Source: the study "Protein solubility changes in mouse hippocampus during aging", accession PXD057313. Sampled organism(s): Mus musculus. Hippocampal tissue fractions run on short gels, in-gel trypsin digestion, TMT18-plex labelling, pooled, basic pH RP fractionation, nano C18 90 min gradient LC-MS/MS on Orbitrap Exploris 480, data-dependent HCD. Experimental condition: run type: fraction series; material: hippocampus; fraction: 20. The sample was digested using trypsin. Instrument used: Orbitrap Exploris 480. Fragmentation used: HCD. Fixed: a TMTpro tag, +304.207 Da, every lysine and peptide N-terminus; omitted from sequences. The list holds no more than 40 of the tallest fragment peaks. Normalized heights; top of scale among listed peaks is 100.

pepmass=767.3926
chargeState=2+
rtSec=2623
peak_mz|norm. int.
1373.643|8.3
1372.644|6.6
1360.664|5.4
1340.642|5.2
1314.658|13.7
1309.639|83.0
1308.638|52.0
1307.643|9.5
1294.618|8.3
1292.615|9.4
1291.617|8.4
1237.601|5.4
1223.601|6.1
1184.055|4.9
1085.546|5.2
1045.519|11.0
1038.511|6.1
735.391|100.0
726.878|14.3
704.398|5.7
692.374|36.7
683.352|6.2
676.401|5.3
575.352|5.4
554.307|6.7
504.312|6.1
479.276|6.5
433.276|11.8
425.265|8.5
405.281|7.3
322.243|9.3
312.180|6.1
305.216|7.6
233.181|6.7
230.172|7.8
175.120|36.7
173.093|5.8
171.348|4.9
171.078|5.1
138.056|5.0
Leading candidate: QAAEM[Oxidation]EELHR, 0.99
Intensity explained: 40%
Bonds covered: 9 of 9
Labelled peaks:
175.120  y1
305.216  intact tag
312.180  y2
405.281  a1
425.265  y3
433.276  b1
504.312  b2
554.307  y4
575.352  b3
676.401  a4
683.352  y5
704.398  b4
735.391  precursor-CH4SO²⁺
1045.519  b7-CH4SO